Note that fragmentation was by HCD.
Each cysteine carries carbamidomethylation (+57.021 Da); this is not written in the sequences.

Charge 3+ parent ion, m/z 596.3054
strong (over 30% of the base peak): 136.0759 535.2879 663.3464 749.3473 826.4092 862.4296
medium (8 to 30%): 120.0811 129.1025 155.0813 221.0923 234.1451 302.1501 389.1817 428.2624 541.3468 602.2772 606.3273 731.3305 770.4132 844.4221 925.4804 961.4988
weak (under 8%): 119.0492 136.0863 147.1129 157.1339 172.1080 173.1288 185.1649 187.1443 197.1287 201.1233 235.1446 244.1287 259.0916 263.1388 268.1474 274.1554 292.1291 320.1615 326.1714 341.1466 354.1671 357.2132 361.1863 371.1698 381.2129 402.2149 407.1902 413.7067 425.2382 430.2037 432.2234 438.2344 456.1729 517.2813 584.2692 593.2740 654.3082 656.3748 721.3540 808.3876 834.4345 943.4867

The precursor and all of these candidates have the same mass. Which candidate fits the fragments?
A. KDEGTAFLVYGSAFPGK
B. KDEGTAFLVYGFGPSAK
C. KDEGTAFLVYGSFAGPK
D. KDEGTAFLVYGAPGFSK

D, sequence KDEGTAFLVYGAPGFSK.

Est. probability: 99%
Peak assignments: 120.0811 (Imm-F), 129.1025 (y(1)-H2O), 136.0759 (Imm-Y), 147.1129 (y(1)), 155.0813 (internal-PG), 221.0923 (internal-YG), 234.1451 (y(2)), 235.1446 (internal-VY-CO), 244.1287 (b(2)), 263.1388 (internal-VY), 268.1474 (y(5)++), 292.1291 (internal-YGA), 302.1501 (internal-PGF), 320.1615 (internal-TAF), 381.2129 (y(3)), 389.1817 (internal-YGAP), 413.7067 (y(8)++), 438.2344 (y(4)), 517.2813 (y(5)-H2O), 535.2879 (y(5)), 584.2692 (b(6)-H2O), 602.2772 (b(6)), 606.3273 (y(6)), 663.3464 (y(7)), 721.3540 (a(7)), 731.3305 (b(7)-H2O), 749.3473 (b(7)), 826.4092 (y(8)), 834.4345 (a(8)), 844.4221 (b(8)-H2O), 862.4296 (b(8)), 925.4804 (y(9)), 943.4867 (b(9)-H2O), 961.4988 (b(9))